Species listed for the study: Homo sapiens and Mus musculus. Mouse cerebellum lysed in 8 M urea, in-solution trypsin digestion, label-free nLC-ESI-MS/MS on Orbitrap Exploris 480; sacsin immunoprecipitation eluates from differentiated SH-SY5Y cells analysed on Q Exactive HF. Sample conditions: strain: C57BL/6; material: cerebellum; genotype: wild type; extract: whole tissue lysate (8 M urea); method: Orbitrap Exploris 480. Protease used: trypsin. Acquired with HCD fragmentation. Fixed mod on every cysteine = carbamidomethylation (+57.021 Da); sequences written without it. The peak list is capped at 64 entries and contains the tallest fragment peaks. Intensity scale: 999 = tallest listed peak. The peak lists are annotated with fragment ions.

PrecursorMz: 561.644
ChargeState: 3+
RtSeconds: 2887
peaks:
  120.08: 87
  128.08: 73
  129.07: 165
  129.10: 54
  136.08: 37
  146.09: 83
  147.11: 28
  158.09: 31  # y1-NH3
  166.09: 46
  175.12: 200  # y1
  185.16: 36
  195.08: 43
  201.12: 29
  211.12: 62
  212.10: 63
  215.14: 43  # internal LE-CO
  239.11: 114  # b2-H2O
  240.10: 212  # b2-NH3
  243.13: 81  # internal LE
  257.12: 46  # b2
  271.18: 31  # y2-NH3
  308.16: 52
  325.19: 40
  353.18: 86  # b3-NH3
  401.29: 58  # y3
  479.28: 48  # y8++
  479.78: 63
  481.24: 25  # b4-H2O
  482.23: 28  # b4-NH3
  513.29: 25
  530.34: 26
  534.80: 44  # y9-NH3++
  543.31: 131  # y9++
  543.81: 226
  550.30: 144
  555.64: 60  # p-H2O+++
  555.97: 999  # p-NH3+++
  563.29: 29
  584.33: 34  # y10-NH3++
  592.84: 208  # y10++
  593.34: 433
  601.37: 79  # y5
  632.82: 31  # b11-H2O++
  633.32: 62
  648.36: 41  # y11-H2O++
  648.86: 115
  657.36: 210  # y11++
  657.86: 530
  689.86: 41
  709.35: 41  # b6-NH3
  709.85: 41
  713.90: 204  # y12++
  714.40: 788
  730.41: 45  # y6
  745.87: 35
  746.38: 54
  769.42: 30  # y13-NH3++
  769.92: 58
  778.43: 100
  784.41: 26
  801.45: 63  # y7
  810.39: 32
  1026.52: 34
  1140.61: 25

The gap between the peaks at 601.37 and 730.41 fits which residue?
The spacing of 129.04 matches glutamate (E), whose residue mass is 129.04.

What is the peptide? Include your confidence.
QQLEVQRAEAELLR, 99%